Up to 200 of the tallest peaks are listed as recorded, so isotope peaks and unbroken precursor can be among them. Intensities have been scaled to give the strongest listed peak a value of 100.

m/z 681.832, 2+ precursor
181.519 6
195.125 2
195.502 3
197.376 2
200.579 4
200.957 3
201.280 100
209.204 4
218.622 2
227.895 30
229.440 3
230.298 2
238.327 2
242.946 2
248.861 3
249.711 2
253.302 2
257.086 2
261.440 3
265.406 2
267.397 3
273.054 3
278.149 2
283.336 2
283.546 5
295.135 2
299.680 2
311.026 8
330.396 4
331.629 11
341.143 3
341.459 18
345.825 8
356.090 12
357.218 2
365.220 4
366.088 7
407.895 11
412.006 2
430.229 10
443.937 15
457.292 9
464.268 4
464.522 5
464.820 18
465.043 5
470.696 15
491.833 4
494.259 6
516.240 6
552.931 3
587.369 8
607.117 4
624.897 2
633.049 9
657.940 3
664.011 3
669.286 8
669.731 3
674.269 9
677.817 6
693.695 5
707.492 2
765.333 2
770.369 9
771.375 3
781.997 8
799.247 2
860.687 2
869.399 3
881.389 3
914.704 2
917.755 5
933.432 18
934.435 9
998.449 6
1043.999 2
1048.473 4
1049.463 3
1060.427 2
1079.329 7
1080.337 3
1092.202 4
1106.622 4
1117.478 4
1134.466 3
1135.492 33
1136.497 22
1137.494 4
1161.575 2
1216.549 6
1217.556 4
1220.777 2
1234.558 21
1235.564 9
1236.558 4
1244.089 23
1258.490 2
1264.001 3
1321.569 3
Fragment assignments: 365.220 is y3 | 430.229 is b4 | 494.259 is y4 | 770.369 is y6 | 771.375 is y6 iso1 | 869.399 is b7 | 933.432 is y7 | 934.435 is y7 iso1 | 998.449 is b8 | 1117.478 is y9-H2O | 1135.492 is y9 | 1136.497 is y9 iso1 | 1137.494 is y9 iso2 | 1216.549 is b10 | 1217.556 is b10 iso1 | 1234.558 is y10 | 1235.564 is y10 iso1 | 1236.558 is y10 iso2
Hits:
#1 KVSDYFEQ[Deamidated]FAK (prob. 99%)
Monoisotopic mass: 1361.6503 Da
Bonds covered: 7 of 10
Source protein: Odorant binding protein (A0A8R1WJM8)
Location: 81-91

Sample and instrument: Taxon: Bombyx mori. Protein cleavage by trypsin. Acquisition was done on LTQ Orbitrap.